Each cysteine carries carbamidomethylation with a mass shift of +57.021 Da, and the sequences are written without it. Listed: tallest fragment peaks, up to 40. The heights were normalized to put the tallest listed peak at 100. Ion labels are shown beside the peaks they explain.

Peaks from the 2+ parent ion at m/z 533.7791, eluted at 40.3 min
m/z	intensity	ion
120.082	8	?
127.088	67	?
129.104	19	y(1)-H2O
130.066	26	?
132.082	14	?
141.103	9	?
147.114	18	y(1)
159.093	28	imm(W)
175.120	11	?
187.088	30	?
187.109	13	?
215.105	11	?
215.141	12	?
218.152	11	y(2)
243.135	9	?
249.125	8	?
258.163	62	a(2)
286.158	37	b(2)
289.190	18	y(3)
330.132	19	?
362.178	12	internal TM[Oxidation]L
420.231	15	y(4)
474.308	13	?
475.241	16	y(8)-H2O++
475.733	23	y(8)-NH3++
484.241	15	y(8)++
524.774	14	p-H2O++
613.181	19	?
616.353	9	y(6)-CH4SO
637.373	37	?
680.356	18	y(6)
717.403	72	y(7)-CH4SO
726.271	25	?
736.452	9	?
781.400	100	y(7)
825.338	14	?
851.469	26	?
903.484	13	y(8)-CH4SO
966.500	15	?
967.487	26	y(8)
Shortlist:
* VWTM[Oxidation]LMAAK - highly likely
Modified residues: oxidation on M4 | Elemental formula: C48H79N11O12S2 | Monoisotopic mass: 1065.5351 Da | Mass error: +8.0 ppm | Species: Homo sapiens | Observed mass: 1065.544 Da | Residues whose order the peaks leave open: M4-L5

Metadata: Species of origin: Homo sapiens. Digestion: trypsin. Fragmented by HCD.